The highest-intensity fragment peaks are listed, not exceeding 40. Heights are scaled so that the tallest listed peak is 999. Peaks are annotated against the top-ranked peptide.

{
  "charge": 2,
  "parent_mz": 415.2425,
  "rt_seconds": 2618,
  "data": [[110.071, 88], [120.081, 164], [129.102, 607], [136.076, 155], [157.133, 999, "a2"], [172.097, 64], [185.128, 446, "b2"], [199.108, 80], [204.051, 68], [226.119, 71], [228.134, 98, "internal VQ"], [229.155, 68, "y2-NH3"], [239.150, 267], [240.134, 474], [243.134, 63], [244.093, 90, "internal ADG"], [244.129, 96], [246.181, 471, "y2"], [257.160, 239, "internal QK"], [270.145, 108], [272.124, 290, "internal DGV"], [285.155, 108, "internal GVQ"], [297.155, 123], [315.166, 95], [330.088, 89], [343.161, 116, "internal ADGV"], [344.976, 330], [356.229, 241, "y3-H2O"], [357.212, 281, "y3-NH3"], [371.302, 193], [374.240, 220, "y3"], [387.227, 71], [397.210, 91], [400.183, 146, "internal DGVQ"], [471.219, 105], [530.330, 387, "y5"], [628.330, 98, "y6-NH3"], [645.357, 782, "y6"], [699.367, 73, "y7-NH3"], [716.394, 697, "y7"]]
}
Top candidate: LADGVQKV [0.99]
Modified residues: none | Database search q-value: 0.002 | Neutral mass: 828.470 Da | Residues whose order the peaks leave open: G4-V5, K7-V8

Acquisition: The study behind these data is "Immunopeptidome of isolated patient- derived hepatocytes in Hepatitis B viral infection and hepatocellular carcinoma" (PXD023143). Species sampled: Homo sapiens. Sample conditions: extract: HLA-I bound peptides (immunoprecipitation). Data were acquired on peptides that had not been treated with a protease. The peptide ions were fragmented by HCD; the mass spectrometer was Orbitrap Fusion Lumos.